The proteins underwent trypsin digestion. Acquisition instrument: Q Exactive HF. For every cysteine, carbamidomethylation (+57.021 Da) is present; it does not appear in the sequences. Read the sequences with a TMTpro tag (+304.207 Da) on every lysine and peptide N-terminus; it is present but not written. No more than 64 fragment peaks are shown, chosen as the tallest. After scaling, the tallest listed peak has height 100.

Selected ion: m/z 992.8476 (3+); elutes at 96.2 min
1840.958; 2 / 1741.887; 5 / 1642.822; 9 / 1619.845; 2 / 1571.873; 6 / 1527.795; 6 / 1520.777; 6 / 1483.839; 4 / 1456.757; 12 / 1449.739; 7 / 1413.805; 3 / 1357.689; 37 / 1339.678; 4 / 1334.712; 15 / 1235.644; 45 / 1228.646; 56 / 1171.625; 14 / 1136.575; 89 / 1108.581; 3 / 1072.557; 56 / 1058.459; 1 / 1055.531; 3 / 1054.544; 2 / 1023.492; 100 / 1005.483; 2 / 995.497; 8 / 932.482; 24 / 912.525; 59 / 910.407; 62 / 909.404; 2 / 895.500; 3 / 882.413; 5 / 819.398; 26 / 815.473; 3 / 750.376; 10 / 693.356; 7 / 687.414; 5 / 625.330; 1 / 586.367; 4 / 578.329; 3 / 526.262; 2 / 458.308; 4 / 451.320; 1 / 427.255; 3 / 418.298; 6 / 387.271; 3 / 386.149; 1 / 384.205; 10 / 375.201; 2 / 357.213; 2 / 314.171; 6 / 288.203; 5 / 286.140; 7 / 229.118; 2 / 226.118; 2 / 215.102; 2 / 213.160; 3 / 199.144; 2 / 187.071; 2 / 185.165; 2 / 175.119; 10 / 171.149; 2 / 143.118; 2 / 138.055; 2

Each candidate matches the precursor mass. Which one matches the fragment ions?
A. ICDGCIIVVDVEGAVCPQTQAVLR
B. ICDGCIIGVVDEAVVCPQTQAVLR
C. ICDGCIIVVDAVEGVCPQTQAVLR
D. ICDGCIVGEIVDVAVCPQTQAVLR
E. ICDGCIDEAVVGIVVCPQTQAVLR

Answer: C

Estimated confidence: very strong, 99%
Peak assignments: y1 175.119, y2 288.203, y3 387.271, y4 458.308, y5 586.367, y6 687.414, y7 815.473, y8 912.525, y9 1072.557, y10 1171.625, y11 1228.646, y12 1357.689, y13 1456.757, y14 1527.795, y15 1642.822, y16 1741.887, y17 1840.958, b1 418.298, b2 578.329, b3 693.356, b4 750.376, b5 910.407, b6 1023.492, b7 1136.575, b8 1235.644, b9 1334.712, b10 1449.739, b11 1520.777, b12 1619.845, y8-NH3 895.500, y9-H2O 1054.544, y9-NH3 1055.531, y12-H2O 1339.678, b6-H2O 1005.483, a5 882.413, a6 995.497, a7 1108.581, VV-CO internal 171.149, IV-CO internal 185.165, DA internal 187.071, VV internal 199.144, IV internal 213.160, VD internal 215.102, PQ internal 226.118, VE internal 229.118, VDA internal 286.140, VVD internal 314.171, CPQ internal 386.149, IVVD internal 427.255, PQTQA internal 526.262, PQTQAV internal 625.330